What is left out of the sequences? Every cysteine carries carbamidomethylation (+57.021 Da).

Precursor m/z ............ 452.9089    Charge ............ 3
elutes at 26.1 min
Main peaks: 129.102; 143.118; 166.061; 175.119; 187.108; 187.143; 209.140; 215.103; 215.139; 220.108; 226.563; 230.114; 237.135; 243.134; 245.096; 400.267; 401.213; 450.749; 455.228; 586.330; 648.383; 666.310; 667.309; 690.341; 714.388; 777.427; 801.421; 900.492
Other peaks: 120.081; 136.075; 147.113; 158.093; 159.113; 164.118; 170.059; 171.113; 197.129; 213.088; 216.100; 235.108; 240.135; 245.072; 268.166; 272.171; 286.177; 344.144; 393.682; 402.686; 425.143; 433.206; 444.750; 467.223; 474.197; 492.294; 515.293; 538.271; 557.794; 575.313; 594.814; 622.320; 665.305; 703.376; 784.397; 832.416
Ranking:
  LEDVVSQADKPR | 0.99
Formula: C57H97N17O21
Error: +0.3 ppm
Explained intensity: 28%
Bond coverage: 10 of 11
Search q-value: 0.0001
From protein: Large ribosomal subunit protein bL35 (rpmI, H9UA50)
Protein positions: 48-59
Taxon: Fervidobacterium pennivorans
Peak assignments: 158.093: y1-NH3 | 175.119: y1 | 215.139: a2 | 243.134: b2 | 268.166: int. VVS-H2O | 272.171: y2 | 286.177: int. VVS | 344.144: int. EDV | 400.267: y3 | 401.213: y7++ | 450.749: y8++ | 515.293: y4 | 557.794: y10++ | 586.330: y5 | 622.320: y11++ | 714.388: y6 | 784.397: y7-NH3 | 801.421: y7 | 900.492: y8

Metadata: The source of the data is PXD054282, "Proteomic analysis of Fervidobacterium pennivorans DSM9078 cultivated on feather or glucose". Organism(s): Fervidobacterium pennivorans DSM 9078. Sample details: strain: DSM 9078; genome: CP003260. Protein cleavage by trypsin. Spectra from Orbitrap Exploris 480.